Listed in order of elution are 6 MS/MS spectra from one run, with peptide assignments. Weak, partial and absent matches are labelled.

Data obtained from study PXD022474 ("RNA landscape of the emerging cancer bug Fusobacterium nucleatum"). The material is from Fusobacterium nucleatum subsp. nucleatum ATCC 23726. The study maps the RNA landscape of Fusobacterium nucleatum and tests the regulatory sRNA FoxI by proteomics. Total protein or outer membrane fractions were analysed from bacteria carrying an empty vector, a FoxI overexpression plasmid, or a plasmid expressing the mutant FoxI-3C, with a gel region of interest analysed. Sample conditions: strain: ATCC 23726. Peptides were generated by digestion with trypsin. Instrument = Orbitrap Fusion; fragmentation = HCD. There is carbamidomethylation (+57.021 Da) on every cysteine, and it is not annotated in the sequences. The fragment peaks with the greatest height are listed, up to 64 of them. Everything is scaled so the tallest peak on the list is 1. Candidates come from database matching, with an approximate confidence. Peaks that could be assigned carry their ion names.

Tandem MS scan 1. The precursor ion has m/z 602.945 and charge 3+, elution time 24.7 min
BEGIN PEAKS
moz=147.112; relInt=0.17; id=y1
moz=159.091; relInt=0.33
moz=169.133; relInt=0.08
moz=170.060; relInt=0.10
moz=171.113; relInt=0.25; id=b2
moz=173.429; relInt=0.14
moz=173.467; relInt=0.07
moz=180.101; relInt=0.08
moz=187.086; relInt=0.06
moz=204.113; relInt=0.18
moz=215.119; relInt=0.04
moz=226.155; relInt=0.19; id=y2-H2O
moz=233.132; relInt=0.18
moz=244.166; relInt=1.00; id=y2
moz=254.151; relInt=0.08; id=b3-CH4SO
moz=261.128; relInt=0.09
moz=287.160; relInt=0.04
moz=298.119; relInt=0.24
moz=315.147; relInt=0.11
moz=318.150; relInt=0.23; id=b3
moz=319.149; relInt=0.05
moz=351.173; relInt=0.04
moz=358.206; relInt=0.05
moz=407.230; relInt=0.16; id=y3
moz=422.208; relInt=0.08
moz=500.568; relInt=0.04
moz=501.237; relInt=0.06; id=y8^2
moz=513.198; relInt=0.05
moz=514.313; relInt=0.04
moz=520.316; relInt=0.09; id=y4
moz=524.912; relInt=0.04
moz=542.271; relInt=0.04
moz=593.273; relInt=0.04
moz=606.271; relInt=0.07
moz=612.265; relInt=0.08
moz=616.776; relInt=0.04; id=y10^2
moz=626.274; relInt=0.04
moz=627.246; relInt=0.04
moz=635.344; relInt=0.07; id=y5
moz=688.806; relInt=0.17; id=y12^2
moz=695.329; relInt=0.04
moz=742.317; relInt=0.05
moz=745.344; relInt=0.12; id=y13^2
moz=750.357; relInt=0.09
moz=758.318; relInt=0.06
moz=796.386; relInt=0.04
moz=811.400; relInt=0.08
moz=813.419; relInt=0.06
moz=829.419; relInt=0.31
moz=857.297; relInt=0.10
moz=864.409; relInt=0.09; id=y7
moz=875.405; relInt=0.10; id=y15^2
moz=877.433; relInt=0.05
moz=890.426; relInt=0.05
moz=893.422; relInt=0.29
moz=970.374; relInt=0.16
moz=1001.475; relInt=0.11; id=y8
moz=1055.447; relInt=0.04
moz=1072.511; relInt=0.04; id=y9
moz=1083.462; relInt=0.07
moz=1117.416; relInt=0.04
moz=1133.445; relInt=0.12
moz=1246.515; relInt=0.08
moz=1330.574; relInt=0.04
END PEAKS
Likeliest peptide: GLM[+15.9949]LGSCAHNN[+0.9840]DIYPK
Estimated confidence: 0.60
Lower-ranked matches: GLM[+15.9949]LGSCAHN[+0.9840]NDIYPK, probability 0.40
The fragments leave the site open.
Species: Fusobacterium nucleatum

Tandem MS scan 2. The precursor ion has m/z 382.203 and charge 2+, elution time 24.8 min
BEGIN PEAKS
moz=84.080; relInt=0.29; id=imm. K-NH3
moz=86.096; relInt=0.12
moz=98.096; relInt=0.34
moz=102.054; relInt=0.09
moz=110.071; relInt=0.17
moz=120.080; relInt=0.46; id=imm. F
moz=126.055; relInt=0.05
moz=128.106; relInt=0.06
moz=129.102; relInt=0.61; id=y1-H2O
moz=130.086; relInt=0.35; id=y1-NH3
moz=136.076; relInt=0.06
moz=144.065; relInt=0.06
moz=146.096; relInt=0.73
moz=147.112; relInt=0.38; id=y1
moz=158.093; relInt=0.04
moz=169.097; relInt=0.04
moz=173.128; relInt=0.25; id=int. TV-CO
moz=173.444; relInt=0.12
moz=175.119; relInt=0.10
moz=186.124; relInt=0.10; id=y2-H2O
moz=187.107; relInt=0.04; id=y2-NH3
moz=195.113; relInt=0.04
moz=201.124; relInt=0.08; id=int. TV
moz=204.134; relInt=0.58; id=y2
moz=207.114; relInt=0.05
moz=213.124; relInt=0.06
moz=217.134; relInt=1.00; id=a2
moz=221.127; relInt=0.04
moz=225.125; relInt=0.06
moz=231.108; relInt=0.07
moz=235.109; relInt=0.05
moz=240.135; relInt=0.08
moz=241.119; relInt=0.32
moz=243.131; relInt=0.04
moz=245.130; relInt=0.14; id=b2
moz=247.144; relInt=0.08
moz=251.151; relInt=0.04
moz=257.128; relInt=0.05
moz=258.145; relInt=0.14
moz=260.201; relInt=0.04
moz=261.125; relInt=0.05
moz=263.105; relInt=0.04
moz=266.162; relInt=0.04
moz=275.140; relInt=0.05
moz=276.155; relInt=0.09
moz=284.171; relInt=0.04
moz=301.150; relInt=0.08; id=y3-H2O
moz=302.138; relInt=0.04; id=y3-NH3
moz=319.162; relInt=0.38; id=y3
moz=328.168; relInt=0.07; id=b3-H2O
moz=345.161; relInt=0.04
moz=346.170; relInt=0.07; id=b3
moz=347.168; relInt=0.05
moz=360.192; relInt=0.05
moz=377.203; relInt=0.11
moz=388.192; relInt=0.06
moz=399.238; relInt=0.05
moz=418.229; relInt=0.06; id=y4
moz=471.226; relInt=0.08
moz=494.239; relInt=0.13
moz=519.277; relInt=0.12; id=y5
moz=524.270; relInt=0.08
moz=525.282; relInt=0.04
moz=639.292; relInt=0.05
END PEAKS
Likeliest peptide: [+26.0157]-AFTVDGK
Estimated confidence: 0.90
Monoisotopic mass: 762.3912 Da
Species: Fusobacterium nucleatum

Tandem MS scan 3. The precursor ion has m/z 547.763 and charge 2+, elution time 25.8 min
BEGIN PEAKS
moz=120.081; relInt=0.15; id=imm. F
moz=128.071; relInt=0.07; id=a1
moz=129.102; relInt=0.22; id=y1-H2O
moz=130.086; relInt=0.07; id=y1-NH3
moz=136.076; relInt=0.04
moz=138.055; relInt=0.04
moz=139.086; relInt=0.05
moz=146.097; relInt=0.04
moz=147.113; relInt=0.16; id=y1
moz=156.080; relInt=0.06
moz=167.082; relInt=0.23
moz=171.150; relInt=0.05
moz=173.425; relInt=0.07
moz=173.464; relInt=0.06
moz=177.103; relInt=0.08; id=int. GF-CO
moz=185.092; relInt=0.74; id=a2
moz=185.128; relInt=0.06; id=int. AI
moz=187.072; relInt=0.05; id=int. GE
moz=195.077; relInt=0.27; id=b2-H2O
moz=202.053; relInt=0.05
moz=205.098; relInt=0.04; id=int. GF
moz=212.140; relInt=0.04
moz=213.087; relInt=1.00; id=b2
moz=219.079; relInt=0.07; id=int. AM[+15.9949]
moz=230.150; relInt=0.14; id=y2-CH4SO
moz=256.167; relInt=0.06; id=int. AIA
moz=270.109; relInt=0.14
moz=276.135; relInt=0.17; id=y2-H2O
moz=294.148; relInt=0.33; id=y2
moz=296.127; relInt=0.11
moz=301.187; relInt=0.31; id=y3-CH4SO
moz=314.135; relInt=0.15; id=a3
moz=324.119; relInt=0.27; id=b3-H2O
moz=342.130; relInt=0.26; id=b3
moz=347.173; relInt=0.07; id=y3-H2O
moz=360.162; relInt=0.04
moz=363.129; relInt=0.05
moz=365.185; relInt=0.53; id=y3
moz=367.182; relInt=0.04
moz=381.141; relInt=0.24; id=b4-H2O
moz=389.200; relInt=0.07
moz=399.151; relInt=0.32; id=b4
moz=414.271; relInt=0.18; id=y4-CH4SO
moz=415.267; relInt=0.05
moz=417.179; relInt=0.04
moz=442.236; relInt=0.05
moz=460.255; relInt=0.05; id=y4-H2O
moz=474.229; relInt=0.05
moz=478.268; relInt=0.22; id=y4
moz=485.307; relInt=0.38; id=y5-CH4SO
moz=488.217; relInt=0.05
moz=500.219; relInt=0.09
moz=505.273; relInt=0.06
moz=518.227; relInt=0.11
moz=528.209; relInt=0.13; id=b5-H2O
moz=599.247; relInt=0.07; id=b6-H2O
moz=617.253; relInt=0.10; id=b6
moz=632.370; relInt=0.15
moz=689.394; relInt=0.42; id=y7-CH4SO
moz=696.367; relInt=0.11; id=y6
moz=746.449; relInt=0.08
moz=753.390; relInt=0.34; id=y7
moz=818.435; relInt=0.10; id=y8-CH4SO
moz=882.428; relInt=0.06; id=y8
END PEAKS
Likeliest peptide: [+26.0157]-EGEGFAIAM[+15.9949]K
Estimated confidence: 0.80

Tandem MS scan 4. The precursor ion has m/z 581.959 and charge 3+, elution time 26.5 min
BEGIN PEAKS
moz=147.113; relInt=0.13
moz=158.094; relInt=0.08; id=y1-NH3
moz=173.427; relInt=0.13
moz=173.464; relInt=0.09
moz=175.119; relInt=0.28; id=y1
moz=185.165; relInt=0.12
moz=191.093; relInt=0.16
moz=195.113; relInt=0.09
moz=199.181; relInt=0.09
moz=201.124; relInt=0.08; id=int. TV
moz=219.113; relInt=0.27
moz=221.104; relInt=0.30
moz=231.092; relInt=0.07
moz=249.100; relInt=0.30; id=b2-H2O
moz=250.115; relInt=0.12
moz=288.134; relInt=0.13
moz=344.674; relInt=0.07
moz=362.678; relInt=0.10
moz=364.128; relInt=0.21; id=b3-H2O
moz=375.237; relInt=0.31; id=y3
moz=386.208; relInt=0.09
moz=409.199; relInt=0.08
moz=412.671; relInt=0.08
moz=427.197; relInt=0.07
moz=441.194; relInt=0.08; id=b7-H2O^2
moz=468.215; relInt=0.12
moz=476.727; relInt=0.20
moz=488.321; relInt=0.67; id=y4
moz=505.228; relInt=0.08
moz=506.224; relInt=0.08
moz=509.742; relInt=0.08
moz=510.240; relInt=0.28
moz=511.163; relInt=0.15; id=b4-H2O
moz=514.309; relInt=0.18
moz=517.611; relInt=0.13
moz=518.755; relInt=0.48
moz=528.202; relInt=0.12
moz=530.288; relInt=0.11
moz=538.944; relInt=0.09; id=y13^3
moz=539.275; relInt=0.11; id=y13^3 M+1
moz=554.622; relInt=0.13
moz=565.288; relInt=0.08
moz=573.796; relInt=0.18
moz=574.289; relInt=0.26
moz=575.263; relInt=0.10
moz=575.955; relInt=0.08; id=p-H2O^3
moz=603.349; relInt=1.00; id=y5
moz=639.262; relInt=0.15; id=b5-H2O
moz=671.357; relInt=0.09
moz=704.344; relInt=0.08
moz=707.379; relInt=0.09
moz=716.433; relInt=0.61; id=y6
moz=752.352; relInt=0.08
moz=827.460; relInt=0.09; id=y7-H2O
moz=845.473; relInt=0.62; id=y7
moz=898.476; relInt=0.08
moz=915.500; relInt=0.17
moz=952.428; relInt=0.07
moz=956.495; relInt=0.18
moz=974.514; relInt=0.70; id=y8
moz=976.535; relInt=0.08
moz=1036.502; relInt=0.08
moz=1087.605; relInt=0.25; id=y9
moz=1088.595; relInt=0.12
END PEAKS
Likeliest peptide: [+42.0106]-SHDM[+15.9949]KIEELDLTVR
Estimated confidence: 0.90
Monoisotopic mass: 1742.8509 Da
Species: Fusobacterium nucleatum

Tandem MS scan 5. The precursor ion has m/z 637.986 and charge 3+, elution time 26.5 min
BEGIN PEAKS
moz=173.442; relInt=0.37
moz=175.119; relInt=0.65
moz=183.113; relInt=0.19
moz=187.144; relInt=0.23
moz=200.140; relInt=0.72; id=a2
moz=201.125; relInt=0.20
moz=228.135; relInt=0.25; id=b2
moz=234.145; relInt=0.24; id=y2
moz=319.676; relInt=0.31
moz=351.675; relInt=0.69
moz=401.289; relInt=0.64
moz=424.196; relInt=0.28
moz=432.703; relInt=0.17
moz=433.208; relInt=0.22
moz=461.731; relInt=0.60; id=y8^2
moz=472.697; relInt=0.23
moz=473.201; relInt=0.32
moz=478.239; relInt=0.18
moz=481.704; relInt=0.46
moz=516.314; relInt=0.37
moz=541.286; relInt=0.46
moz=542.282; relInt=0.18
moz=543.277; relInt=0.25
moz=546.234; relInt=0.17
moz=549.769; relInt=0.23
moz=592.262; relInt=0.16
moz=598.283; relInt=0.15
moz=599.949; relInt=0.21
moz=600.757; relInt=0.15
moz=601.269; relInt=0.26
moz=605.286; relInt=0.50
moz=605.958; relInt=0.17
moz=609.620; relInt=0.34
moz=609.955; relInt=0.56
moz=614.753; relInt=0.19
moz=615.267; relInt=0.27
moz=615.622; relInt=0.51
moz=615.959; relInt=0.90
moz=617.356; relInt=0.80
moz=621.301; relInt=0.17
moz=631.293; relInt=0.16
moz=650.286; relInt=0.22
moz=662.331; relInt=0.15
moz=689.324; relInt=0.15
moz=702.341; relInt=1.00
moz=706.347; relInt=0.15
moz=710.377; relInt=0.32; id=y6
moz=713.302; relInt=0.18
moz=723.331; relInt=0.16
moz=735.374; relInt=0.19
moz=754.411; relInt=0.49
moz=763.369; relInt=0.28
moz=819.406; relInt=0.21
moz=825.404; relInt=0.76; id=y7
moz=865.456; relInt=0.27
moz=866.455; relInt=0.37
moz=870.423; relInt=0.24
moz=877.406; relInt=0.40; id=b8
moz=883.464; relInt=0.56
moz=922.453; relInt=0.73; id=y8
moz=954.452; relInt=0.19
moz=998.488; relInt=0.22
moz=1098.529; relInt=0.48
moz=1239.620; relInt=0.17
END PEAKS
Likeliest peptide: NLGYKEGDLPN[+0.9840]AEYLSK
Estimated confidence: 0.80

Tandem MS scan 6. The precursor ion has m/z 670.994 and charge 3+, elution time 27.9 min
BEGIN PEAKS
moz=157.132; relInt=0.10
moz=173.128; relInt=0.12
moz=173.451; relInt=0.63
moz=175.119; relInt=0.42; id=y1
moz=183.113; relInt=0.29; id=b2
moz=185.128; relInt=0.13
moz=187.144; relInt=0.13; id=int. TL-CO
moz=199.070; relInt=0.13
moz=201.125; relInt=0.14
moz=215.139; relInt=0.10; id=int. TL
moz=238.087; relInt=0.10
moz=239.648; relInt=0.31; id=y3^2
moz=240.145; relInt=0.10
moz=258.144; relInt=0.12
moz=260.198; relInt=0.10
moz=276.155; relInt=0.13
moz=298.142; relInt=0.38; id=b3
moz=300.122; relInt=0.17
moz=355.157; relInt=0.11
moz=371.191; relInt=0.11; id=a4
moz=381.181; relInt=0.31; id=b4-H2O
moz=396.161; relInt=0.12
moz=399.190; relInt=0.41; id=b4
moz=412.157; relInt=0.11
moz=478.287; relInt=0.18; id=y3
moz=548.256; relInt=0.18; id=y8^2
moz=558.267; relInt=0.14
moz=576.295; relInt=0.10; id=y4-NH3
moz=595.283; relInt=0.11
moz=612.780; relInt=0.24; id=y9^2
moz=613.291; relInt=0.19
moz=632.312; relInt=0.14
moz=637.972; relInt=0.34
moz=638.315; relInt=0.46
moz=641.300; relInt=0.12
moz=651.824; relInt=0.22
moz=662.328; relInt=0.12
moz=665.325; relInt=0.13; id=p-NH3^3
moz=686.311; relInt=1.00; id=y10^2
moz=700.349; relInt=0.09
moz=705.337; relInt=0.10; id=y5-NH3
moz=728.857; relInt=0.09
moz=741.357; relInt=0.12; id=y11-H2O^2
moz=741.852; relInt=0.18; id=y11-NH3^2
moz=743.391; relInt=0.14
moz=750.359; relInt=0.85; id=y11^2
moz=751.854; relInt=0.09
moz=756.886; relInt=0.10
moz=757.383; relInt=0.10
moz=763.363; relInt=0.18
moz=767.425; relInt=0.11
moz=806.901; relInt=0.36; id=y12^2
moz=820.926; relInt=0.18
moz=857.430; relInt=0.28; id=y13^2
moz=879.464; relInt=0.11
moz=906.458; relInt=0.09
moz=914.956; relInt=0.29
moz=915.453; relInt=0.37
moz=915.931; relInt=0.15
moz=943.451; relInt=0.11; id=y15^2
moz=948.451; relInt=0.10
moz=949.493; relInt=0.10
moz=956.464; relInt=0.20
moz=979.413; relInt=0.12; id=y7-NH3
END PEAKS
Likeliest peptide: [+26.0157]-VGDTLKFEVNCEDFRR
Estimated confidence: 0.90
Monoisotopic mass: 2009.9629 Da
Species: Fusobacterium nucleatum